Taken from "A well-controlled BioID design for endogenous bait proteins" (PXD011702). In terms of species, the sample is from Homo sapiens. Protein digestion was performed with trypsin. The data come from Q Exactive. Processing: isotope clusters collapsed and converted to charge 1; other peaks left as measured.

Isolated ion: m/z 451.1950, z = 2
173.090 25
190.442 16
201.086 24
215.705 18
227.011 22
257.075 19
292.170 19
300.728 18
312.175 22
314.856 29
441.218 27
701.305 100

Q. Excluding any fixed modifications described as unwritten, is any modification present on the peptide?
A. No, none to report.

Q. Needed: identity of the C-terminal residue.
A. Residue: arginine (R).

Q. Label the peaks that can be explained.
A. 312.175: y2 +HR | 441.218: y3 +E | 701.305: y5 +ME | 201.086: b2 +AE | 173.090: a2

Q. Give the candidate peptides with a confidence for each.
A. AEMEEHR
Probability: 90%
Other candidates: none close

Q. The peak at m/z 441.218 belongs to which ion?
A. The peak at m/z 441.218 is assigned to y3, which represents the last 3 residues (EHR), charge 1+.

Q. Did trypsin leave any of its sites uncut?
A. The peptide contains none.

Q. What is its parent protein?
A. Eukaryotic translation initiation factor 4 gamma 1 (EIF4G1, Q04637), residues 1009 to 1015.